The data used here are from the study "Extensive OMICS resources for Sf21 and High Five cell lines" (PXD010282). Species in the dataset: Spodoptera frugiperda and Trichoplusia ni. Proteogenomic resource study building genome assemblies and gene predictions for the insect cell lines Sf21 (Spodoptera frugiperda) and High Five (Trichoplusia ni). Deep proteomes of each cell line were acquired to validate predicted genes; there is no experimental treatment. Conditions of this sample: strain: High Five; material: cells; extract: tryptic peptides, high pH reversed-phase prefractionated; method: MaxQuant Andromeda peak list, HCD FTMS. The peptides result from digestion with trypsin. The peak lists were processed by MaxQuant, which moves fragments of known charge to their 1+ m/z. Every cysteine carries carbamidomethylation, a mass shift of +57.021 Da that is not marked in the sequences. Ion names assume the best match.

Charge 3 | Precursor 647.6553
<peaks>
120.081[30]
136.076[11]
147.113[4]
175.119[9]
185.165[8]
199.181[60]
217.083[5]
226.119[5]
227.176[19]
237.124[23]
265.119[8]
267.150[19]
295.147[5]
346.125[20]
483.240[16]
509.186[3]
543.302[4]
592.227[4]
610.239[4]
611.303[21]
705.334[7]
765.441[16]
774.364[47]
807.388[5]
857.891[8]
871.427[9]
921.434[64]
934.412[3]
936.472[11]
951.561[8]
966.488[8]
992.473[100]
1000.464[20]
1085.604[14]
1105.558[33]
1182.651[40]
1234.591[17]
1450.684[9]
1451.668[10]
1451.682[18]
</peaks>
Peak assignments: {"y1 +R": 175.119, "y4 +GNH": 483.240, "y5 +Q": 611.303, "y6 +Y": 774.364, "y7 +F": 921.434, "y8 +A": 992.473, "y9 +I": 1105.558, "y10 +E": 1234.591, "y12 +SE": 1450.684, "y14(2+) +TY": 857.891, "b2 +LI": 227.176, "y2-17": 295.147, "a2": 199.181, "internal SE": 217.083, "internal TY-28": 237.124, "internal TY": 265.119, "internal SEE": 346.125, "internal YSEE": 509.186, "imm F": 120.081, "imm Y": 136.076}
Proposed peptides: {"LITYSEEIAFYQGNHR": "confident"}
Modified residues: none; Precursor error: +0.6 ppm; Explained intensity: 70%; From protein: ATP-binding cassette sub-family D member 3 (LOC113502384, A0A7E5WH80); Species: Trichoplusia ni; Precursor neutral mass: 1939.944 Da